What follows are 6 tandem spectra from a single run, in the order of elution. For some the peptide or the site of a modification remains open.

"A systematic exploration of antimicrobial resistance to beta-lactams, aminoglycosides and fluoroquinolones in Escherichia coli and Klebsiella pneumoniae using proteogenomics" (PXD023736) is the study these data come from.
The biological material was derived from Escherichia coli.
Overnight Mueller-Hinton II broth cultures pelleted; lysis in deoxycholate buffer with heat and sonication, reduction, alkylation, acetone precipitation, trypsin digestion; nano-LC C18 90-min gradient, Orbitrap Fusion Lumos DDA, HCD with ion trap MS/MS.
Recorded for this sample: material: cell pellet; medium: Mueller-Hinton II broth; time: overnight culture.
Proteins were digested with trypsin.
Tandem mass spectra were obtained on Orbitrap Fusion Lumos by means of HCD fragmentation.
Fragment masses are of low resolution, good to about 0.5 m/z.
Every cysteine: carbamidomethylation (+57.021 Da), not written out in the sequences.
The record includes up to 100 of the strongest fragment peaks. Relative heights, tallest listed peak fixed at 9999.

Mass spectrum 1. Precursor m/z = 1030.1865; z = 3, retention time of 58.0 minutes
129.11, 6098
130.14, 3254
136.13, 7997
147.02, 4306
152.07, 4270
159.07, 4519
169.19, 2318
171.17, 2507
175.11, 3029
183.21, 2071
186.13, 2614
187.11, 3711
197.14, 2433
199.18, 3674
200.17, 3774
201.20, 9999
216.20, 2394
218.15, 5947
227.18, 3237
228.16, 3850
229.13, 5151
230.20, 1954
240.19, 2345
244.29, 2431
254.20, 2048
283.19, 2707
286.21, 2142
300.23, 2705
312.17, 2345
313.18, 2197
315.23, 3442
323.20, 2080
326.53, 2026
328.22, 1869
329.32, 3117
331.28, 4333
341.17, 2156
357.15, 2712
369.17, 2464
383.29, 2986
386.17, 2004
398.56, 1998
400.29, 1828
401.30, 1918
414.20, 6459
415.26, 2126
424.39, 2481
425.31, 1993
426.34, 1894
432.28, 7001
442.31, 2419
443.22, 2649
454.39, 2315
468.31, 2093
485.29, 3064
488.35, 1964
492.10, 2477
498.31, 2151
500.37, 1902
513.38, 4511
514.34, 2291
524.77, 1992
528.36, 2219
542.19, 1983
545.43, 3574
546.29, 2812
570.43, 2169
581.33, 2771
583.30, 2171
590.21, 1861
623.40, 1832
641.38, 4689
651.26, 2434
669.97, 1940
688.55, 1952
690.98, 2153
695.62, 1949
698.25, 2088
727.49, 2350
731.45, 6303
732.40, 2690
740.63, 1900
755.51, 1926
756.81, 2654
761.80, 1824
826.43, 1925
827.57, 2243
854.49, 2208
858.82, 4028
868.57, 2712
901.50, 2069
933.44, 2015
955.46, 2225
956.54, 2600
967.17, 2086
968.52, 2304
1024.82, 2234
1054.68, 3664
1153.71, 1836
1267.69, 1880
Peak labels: 147.02 y1 +K, 218.15 y2 +A, 331.28 y3 +L, 432.28 y4 +T, 545.43 y5 +L, 731.45 y6 +W, 826.43 y14++, 968.52 y17++ +NIG, 229.13 b2 +DI, 300.23 b3 +A, 414.20 b4 +N, 513.38 b5 +V, 641.38 b6 +K, 955.46 b9 +GEQ, 1054.68 b10 +V, 1153.71 b11 +V, 1267.69 b12 +N, 690.98 b13++ +I, 129.11 y1-H2O, 200.17 y2-H2O, 623.40 b6-H2O, 201.20 a2, 386.17 a4, 159.07 immonium W, 732.40 y6 13C
Rank 1: DIANVKGEQVVNIGSQDM[Oxidation]NDDVWLTLAK
Conf.: likely, 70%
Competing matches: DIANVKGEQVVNIGSQDM[Oxidation]NDNVWLTLAK as its M+1 isotope (unlikely, 20%)
Measured neutral mass: 3087.538 Da

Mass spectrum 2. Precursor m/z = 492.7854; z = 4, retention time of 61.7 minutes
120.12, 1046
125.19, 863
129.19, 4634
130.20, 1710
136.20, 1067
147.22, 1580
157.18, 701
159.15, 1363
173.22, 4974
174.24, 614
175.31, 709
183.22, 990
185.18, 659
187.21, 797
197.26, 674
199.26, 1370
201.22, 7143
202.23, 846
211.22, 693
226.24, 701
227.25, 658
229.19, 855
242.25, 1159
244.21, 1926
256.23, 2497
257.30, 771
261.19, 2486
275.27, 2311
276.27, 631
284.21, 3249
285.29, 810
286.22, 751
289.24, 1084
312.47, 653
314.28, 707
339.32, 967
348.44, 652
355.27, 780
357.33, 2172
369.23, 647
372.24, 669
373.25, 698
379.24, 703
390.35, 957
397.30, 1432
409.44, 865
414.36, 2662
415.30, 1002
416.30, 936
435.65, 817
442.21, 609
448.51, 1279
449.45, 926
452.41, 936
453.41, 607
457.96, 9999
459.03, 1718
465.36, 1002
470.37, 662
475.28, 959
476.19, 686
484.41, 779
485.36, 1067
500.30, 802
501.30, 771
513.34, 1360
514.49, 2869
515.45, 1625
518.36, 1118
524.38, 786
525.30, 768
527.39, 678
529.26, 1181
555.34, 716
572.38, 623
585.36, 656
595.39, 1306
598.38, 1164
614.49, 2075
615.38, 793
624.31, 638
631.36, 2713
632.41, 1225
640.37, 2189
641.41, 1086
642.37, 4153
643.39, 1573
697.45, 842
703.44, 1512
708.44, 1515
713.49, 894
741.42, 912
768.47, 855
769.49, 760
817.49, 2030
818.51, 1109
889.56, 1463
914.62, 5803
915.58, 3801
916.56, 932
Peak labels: 147.22 y1 +K, 275.27 y2 +K, 390.35 y3 +D, 518.36 y4 +Q, 631.36 y5 +L, 817.49 y6 +W, 409.44 y6++, 914.62 y7 +P, 457.96 y7++, 514.49 y8++ +L, 229.19 b2 +DL, 357.33 b3 +K, 470.37 b4 +L, 585.36 b5 +D, 642.37 b6 +G, 741.42 b7 +V, 129.19 y1-H2O, 372.24 y3-H2O, 373.25 y3-NH3, 211.22 b2-H2O, 339.32 b3-H2O, 452.41 b4-H2O, 624.31 b6-H2O, 201.22 a2, 500.30 y4-H2O or y13+++, 159.15 immonium W, 632.41 y5 13C, 643.39 b6 13C, 818.51 y6 13C, 915.58 y7 13C
Rank 1: DLKLDGVSLLPWLQDKK
Conf.: confident, 99%
Formula: C91H150N22O26
Precursor error: +1.7 ppm
Cleavages seen: 14 of 16
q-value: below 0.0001
Protein match: Uncharacterized sulfatase YdeN (ydeN, P77318)
Species: Escherichia coli
Measured neutral mass: 1967.112 Da
Order taken from the database: D1-L2, S8-L9

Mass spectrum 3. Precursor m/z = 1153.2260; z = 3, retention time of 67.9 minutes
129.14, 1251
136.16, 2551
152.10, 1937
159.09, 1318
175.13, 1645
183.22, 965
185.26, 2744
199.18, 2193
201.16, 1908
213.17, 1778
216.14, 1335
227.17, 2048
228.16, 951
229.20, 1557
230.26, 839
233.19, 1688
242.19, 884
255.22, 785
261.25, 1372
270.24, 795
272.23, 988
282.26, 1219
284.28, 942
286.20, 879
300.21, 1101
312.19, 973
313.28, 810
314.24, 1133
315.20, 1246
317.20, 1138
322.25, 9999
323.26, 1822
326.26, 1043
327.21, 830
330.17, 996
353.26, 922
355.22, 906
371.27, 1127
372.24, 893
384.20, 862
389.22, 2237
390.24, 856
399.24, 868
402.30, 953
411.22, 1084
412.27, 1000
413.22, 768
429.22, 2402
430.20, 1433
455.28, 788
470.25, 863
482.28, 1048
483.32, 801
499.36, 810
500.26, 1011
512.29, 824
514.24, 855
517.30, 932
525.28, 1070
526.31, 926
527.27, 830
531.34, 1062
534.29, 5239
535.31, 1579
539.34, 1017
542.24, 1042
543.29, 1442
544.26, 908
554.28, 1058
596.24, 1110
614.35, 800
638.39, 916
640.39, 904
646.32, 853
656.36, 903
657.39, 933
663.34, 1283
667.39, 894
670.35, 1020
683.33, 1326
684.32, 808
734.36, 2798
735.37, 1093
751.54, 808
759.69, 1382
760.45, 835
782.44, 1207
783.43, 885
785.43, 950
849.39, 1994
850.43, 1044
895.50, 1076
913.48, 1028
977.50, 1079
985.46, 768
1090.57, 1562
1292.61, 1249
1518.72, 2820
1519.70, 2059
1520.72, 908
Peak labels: 175.13 y1 +R, 322.25 y2 +F, 534.29 y4 +PD, 663.34 y5 +E, 734.36 y6 +A, 849.39 y7 +D, 977.50 y8 +Q, 1090.57 y9 +L, 1292.61 y11 +SD, 1518.72 y13 +PE, 229.20 b2 +EV, 300.21 b3 +A, 371.27 b4 +A, 500.26 b5 +E, 614.35 b7 +GG, 913.48 b10 +SVL, 517.30 y4-NH3, 646.32 y5-NH3, 353.26 b4-H2O, 482.28 b5-H2O, 270.24 b6-H2O++, 683.33 b8-H2O, 782.44 b9-H2O, 895.50 b10-H2O, 201.16 a2, 272.23 a3, 535.31 y4 13C, 735.37 y6 13C, 850.43 y7 13C, 1519.70 y13 13C
Rank 1: EVAAEGGSVLLLSGGDINTGVPESDLQDAEPDFR
Conf.: probable, 90%
Formula: C147H233N39O57
Precursor error: +0.8 ppm
Cleavages seen: 16 of 33
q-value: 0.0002
Protein match: Protein UshA (ushA, P07024)
Species: Escherichia coli
Measured neutral mass: 3456.656 Da
Order taken from the database: E1-V2, S8-L10, L11-V21, P22-E23, S24-D25, P31-D32

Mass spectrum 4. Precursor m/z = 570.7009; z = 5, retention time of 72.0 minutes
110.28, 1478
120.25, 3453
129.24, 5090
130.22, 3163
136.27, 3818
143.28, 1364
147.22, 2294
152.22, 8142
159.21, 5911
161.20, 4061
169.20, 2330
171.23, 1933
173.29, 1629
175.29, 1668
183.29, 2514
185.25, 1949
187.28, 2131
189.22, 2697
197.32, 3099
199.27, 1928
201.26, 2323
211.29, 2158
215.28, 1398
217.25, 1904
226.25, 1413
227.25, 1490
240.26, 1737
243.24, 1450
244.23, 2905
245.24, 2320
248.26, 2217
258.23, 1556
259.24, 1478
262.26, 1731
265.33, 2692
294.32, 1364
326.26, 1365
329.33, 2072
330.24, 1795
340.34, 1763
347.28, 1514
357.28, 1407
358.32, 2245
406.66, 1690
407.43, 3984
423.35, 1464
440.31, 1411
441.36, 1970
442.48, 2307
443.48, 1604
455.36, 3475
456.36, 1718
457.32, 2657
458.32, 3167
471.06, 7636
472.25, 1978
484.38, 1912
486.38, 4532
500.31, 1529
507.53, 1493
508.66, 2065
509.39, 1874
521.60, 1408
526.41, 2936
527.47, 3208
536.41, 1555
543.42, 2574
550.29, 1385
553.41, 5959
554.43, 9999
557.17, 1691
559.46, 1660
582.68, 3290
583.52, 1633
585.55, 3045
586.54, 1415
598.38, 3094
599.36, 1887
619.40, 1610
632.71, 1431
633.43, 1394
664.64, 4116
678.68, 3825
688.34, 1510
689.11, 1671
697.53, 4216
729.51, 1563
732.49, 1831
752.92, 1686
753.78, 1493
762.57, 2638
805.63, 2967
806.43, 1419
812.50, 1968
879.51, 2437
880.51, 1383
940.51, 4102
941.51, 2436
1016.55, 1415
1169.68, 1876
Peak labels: 175.29 y1 +R, 347.28 y3 +AT, 484.38 y4 +H, 598.38 y5 +N, 697.53 y6 +V, 812.50 y7 +D, 940.51 y9 +GA, 471.06 y9++, 527.47 y10++ +I, 244.23 b2 +DK, 173.29 b3++ +T, 729.51 b6 +DRI, 521.60 b9++ +QAL, 1169.68 b11 +AG, 585.55 b11++, 678.68 b12++ +W, 258.23 y2-H2O, 226.25 b2-H2O, 557.17 b10++ or b15+++, 110.28 immonium H, 159.21 immonium W, 941.51 y9 13C
Rank 1: DKTDRIQALAGWIAEQIGADVNHATR
Conf.: confident, 99%
Formula: C122H197N39O40
Precursor error: +3.5 ppm
Cleavages seen: 14 of 25
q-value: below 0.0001
Protein match: Glycine--tRNA ligase beta subunit (glyS, P67031)
Species: Escherichia coli
Measured neutral mass: 2848.468 Da
Order taken from the database: D1-K2, D4-I6, Q7-L9, A10-G11, I13-Q16, G18-A19, A24-T25

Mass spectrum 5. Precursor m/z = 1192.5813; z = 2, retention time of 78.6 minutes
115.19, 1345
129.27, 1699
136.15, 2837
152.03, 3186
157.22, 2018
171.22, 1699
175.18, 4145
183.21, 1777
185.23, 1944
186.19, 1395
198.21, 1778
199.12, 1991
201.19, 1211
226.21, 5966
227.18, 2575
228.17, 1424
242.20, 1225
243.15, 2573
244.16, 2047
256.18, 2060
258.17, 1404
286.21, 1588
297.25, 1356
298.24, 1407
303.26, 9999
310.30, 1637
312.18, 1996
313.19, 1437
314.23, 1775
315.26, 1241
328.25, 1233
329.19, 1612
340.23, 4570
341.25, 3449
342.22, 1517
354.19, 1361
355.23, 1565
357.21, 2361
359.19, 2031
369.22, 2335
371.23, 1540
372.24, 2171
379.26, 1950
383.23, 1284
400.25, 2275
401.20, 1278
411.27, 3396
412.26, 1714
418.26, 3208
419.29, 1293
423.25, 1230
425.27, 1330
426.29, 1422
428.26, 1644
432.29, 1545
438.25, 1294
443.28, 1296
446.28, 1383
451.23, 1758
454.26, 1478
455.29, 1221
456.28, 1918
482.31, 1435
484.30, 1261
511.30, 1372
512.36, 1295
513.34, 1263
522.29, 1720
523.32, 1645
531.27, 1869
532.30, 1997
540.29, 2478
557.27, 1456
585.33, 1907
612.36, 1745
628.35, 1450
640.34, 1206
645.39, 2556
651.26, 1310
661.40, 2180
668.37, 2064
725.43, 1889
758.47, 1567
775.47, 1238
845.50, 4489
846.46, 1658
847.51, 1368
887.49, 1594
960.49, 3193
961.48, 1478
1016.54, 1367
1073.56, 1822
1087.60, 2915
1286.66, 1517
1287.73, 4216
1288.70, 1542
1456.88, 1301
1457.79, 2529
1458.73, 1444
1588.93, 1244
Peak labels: 175.18 y1 +R, 303.26 y3 +GA, 531.27 y5 +NN, 1286.66 y12, 1456.88 y14 +GI, 129.27 b2 +GA, 226.21 b3 +P, 354.19 b4 +Q, 540.29 b6 +DA, 157.22 y1-H2O, 286.21 y3-NH3, 400.25 y4-NH3, 451.23 b5-H2O, 522.29 b6-H2O, 651.26 b7-H2O, 198.21 a3
Rank 1: GAPQDAEQMGISLAEELLNNGAR
Conf.: probable, 90%
Formula: C98H162N30O37S
Precursor error: +1.8 ppm
Cleavages seen: 9 of 22
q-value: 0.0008
Protein match: Porphobilinogen deaminase (hemC, Q8XAP3)
Species: Escherichia coli
Measured neutral mass: 2383.148 Da
Order taken from the database: G1-A2, D5-A6, E7-M9, G10-I11, S12-L18, G21-A22

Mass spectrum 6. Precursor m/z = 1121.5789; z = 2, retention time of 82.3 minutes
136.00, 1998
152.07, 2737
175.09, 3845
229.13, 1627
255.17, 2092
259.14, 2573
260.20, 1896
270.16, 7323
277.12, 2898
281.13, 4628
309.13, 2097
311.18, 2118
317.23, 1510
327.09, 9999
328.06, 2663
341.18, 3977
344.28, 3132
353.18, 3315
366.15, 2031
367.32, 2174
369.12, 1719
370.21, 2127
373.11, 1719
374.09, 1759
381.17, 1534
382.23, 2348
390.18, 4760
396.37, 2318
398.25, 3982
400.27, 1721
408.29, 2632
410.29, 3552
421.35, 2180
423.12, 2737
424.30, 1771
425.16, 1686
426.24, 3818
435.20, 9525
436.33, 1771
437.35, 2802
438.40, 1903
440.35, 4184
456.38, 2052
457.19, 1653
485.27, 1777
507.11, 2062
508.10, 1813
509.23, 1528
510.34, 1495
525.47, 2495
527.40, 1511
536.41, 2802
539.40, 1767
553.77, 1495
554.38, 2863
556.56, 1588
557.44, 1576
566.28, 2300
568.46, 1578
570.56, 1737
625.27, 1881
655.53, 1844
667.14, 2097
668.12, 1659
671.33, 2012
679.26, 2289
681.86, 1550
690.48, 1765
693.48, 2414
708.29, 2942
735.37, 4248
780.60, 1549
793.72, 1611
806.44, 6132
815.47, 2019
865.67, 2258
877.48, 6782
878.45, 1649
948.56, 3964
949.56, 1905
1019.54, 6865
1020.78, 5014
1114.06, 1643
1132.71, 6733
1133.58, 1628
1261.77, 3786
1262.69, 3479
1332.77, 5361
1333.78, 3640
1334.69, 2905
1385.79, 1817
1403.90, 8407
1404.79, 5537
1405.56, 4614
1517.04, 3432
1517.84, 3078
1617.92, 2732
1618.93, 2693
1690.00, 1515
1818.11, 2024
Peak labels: 175.09 y1 +R, 435.20 y3 +FI, 735.37 y7, 806.44 y8 +A, 877.48 y9 +A, 948.56 y10 +A, 1019.54 y11 +A, 1132.71 y12 +L, 1261.77 y13 +E, 1332.77 y14 +A, 667.14 y14++, 1403.90 y15 +A, 1517.04 y16 +L, 1617.92 y17 +T, 327.09 b4, 426.24 b5 +V, 554.38 b7 +GA, 625.27 b8 +A, 270.16 y2-H2O, 1385.79 y15-H2O, 309.13 b4-H2O, 408.29 b5-H2O, 536.41 b7-H2O, 708.29 b9-H2O, 398.25 a5, 436.33 y3 13C, 878.45 y9 13C, 949.56 y10 13C, 1133.58 y12 13C, 1262.69 y13 13C, 1333.78 y14 13C, 1404.79 y15 13C, 1618.93 y17 13C
Rank 1: GPGDVGAATLAAELAAAAGGADFIR
Conf.: confident, 99%
Formula: C97H156N28O33
Precursor error: +1.9 ppm
Cleavages seen: 16 of 24
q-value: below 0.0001
Protein match: Dihydropteroate synthase (sul2, F2WK63)
Species: Escherichia coli
Measured neutral mass: 2241.143 Da
Order taken from the database: G1-D4, G6-A7, G19-D22, F23-I24